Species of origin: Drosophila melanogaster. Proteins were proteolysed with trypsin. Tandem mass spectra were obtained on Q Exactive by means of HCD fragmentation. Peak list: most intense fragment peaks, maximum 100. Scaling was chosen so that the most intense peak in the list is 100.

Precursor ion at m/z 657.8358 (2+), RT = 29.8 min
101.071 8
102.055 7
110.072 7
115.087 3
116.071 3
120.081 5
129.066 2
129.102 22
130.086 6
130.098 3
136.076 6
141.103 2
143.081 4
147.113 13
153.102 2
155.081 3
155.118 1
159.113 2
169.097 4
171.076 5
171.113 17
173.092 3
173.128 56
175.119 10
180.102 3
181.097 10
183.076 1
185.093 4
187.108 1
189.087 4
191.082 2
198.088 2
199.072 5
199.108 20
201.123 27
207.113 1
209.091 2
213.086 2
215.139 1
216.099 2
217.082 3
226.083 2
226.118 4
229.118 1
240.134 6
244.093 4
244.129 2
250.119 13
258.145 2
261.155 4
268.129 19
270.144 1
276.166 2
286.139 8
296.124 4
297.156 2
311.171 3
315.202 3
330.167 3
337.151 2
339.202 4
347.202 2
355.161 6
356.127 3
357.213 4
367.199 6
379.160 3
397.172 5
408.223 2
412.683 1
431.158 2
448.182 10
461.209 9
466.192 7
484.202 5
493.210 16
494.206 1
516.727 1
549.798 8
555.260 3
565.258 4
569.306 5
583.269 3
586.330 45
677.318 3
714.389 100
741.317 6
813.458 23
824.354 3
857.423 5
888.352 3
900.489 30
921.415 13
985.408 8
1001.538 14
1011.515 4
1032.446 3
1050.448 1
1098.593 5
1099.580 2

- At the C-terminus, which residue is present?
  It is arginine (R).

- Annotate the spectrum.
  175.119: y_1, 276.166: y_2, 347.202: y_3, 586.330: y_6, 714.389: y_8, 813.458: y_9, 900.489: y_10, 1001.538: y_11, 1098.593: y_12, 549.798: y_12 2+, 217.082: b_2, 569.306: y_6-NH3, 199.072: b_2-H2O, 296.124: b_3-H2O, 397.172: b_4-H2O, 484.202: b_5-H2O, 583.269: b_6-H2O, 102.055: a_1, 189.087: a_2, 286.139: a_3, 226.118: internal GAP, 240.134: internal APA, 244.129: internal SVG, 297.156: internal GAPA, 311.171: internal APAA

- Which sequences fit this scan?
  ESPTSVGAPAAATR (0.99)

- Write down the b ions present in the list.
  b2.